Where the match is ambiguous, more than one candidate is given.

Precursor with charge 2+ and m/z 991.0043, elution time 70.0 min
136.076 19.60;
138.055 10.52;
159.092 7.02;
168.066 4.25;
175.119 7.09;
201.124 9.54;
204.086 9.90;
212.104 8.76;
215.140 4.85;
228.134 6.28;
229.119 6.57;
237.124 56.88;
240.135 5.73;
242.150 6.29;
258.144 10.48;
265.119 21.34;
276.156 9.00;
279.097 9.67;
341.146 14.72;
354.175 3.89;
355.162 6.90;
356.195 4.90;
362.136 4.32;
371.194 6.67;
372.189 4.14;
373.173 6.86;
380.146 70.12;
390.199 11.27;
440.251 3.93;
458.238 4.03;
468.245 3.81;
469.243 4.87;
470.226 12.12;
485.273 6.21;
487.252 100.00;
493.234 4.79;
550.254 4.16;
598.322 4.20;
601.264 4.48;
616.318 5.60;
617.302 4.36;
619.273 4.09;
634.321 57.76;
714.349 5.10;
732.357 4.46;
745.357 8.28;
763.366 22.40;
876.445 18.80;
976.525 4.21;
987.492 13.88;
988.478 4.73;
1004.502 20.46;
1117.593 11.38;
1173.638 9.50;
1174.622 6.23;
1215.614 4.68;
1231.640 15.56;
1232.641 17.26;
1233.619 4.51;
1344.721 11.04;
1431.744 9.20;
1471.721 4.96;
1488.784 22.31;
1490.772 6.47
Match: TYDLGSLNIQLEFPNEK
Estimated confidence: 99%
Modifications: none; Precursor mass error: +5.1 ppm; Explained intensity: 83%; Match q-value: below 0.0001; Precursor neutral mass: 1979.994 Da
Annotation: y2 276.16; y3 390.20; y4 487.25; y5 634.32; y6 763.37; y7 876.45; y8 1004.50; y9 1117.59; y10 1231.64; y10 2+ 616.32; y11 1344.72; y12 1431.74; y13 1488.78; b2 265.12; b3 380.15; b4 493.23; b5 550.25; y2-H2O 258.14; y3-H2O 372.19; y3-NH3 373.17; y4-H2O 469.24; y4-NH3 470.23; y5-NH3 617.30; y6-H2O 745.36; y8-NH3 987.49; y13-NH3 1471.72; b3-H2O 362.14; b6-H2O 619.27; b7-H2O 732.36; a2 237.12; int. SL 201.12; int. PN 212.10; int. LN 228.13; int. DL 229.12; int. IQ 242.15; int. YD 279.10; int. PNE 341.15; int. NIQ 356.20; int. QLE 371.19; immonium Y 136.08; y10 iso1 1232.64

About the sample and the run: Cleaved with trypsin. Fragmentation | HCD.